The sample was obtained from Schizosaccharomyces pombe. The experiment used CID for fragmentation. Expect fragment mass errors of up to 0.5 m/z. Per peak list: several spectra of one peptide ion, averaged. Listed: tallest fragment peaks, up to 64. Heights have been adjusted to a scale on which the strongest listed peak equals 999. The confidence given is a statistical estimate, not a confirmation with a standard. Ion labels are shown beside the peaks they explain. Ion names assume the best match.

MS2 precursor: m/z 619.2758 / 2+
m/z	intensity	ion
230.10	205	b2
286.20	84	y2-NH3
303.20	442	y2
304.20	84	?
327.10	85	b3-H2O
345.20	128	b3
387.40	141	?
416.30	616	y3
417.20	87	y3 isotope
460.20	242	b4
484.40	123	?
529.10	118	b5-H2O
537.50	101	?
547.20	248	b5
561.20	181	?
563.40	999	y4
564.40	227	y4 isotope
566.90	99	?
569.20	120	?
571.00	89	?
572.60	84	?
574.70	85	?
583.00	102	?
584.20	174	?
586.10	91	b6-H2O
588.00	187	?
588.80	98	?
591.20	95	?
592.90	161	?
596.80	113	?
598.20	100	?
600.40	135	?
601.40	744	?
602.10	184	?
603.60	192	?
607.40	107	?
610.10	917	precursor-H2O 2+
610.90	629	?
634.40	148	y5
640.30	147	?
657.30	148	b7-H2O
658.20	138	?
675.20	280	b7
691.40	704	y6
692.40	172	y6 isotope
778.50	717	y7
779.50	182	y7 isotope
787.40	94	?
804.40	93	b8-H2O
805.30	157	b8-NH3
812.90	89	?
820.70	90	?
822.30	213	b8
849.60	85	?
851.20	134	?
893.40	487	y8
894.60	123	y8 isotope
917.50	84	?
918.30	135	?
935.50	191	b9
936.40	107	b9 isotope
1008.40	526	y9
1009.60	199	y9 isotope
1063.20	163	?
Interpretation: NDDDSGAFIQR
Confidence: almost certain, 99%
PTMs: none
Molecular formula: C50H76N16O21
Bonds covered: 8 of 10
Protein match: Structural maintenance of chromosomes protein 3 (psm3, O42649)
Location: 253-263